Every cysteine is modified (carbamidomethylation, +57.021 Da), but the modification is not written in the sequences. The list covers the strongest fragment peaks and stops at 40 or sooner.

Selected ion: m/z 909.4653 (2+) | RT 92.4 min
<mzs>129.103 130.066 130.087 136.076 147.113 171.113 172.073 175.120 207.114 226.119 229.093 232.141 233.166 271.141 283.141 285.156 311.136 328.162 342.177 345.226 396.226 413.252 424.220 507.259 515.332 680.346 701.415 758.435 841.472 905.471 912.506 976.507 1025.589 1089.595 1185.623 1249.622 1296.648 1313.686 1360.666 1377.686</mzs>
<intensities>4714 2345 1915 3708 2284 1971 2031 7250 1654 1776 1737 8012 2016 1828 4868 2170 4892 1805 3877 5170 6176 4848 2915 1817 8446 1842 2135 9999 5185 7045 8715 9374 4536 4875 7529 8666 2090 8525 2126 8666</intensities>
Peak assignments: 175.120 (y1+), 232.141 (y2+), 345.226 (y3+), 515.332 (y5+), 701.415 (y6+), 758.435 (y7+), 905.471 (y8+), 976.507 (y9+), 1089.595 (y10+), 1249.622 (y11+), 1377.686 (y12+), 171.113 (b2+), 285.156 (b3+), 342.177 (b4+), 841.472 (y8-CH4SO+), 912.506 (y9-CH4SO+), 1025.589 (y10-CH4SO+), 1185.623 (y11-CH4SO+), 1313.686 (y12-CH4SO+), 1360.666 (y12-NH3+), 424.220 (b5-NH3+), 172.073 (int GN), 229.093 (int GNG), 271.141 (int NGV), 328.162 (int GNGV)
Best candidate: LGNGVQCLAM(ox)GWGLLGR (secure)
PTMs: oxidation on M10; Formula: C78H128N24O22S2; Monoisotopic mass: 1816.9076 Da; Explained intensity: 74%; Bond coverage: 14 of 16; Source protein: Neutrophil elastase (ELANE, P08246); Location: 145-161; Protein's organism: Homo sapiens; Precursor neutral mass: 1816.916 Da

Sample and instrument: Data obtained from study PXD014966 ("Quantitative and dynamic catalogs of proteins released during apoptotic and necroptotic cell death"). Organism(s): Homo sapiens. Experimental condition: treatment: vehicle (DMSO); time: 7 h; method: label-free. Proteins were cut into peptides with trypsin. Note that fragmentation was by HCD.